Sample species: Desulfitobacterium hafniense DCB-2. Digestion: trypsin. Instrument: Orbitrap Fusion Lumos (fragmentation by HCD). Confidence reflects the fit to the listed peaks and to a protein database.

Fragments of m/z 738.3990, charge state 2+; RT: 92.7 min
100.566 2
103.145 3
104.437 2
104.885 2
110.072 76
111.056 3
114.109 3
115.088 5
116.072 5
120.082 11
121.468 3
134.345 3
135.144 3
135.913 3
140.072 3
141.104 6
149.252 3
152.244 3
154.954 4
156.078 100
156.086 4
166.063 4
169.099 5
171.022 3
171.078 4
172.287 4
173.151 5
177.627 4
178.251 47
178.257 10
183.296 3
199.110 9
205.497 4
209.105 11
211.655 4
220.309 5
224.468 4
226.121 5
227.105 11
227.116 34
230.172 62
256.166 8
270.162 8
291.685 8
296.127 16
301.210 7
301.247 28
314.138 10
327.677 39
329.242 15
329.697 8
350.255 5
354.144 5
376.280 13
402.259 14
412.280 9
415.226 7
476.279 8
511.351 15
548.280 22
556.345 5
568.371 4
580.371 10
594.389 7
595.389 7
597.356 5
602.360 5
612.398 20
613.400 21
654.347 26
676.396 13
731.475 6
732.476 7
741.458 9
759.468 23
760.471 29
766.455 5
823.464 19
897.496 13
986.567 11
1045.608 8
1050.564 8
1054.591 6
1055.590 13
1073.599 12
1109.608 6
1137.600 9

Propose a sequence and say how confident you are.
(tmt)-VM(ox)VTFPESIAH
Estimated confidence: 99%

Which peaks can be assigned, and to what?
110.072 imm. H; 120.082 imm. F; 156.078 y1; 209.105 y2-H2O; 227.116 y2; 230.172 intact tag; 296.127 internal PES-H2O; 301.247 a1; 314.138 internal PES; 329.242 b1; 412.280 b2-CH4SO; 476.279 b2; 511.351 b3-CH4SO; 612.398 b4-CH4SO; 676.396 b4; 759.468 b5-CH4SO; 823.464 b5